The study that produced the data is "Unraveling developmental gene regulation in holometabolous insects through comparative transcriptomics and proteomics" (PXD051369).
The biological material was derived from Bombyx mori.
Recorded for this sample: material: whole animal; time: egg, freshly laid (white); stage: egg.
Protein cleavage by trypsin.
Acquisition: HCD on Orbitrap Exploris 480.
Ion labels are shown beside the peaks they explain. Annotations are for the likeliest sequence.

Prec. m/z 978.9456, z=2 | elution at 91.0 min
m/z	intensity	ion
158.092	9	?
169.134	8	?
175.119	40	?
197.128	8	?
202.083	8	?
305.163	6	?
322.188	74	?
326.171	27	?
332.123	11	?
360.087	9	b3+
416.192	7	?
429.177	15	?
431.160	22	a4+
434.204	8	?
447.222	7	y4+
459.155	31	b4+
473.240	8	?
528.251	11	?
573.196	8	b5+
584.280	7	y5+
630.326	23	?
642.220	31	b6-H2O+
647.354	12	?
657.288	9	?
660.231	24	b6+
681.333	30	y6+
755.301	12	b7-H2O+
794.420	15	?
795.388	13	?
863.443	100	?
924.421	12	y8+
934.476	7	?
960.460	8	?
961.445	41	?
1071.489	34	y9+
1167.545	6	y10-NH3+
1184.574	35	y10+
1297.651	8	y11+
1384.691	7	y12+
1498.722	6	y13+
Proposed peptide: C(+39.99)TDVNSIIFENPHNGEK
Reliability: 70%
Lower-ranked matches: something unlisted [30%]
Observed mass: 1955.877 Da